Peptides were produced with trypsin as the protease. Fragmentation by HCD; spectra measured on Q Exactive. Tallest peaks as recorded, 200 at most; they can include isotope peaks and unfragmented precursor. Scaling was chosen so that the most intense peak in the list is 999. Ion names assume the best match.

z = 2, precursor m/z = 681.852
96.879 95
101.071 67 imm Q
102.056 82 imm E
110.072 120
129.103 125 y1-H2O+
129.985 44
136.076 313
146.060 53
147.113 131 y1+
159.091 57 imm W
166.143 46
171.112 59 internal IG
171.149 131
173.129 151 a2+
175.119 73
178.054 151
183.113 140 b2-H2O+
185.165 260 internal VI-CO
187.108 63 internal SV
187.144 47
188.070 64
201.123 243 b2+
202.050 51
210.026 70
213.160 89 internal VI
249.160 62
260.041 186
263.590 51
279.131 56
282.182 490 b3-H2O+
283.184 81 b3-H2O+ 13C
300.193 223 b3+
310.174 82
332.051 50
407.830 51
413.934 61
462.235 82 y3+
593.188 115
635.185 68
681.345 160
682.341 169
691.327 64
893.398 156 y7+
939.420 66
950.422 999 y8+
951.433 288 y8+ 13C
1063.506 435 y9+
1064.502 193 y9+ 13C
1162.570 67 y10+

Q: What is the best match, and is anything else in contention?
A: LSVIGSDQTWEK (near certain, 99%)

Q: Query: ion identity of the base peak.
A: The ion y8+ gives the peak at m/z 950.422; it corresponds to the last 8 residues (GSDQTWEK), charge 1+.